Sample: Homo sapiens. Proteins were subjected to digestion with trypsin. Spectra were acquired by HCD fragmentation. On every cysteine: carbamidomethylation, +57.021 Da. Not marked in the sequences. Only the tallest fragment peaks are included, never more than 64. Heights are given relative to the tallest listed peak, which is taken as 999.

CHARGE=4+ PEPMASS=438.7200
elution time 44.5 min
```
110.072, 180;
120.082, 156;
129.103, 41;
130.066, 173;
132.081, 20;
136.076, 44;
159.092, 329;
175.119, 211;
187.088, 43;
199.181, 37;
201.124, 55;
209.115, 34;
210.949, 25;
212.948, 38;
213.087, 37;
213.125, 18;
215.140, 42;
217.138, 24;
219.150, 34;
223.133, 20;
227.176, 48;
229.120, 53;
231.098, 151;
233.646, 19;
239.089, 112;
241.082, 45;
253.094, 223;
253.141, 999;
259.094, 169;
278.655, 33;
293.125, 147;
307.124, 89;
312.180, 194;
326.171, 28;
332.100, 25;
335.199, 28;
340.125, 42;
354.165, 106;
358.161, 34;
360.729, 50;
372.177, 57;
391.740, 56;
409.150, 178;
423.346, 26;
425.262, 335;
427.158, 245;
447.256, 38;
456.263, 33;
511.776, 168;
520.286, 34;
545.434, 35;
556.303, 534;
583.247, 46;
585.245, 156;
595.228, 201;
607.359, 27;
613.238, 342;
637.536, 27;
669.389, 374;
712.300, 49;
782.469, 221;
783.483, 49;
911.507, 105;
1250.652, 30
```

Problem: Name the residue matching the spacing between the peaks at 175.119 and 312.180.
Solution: The spacing of 137.061 matches histidine (H), whose residue mass is 137.059.

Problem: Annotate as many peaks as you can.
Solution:
- y1 +R, 175.12
- y2 +H, 312.18
- y3 +L, 425.26
- y4 +M, 556.30
- y4++, 278.66
- y5 +L, 669.39
- y5++, 335.20
- y6 +L, 782.47
- y6++, 391.74
- y7 +E, 911.51
- y7++, 456.26
- b2 +HD, 253.09
- b3 +S, 340.13
- b4 +S, 427.16
- b5 +W, 613.24
- b5++, 307.12
- b6 +V, 712.30
- y7-H2O++, 447.26
- y8-H2O++, 511.78
- b4-H2O, 409.15
- b5-H2O, 595.23
- a5, 585.25
- LL-CO internal, 199.18
- VE-CO internal, 201.12
- LL internal, 227.18
- VE internal, 229.12
- EE-CO internal, 231.10
- EE-H2O internal, 241.08
- EE internal, 259.09
- EEL-H2O internal, 354.17
- VEE internal, 358.16
- EEL internal, 372.18
- immonium H, 110.07
- immonium W, 159.09

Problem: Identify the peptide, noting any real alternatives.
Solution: HDSSWVEELLMLHR (confidence 99%)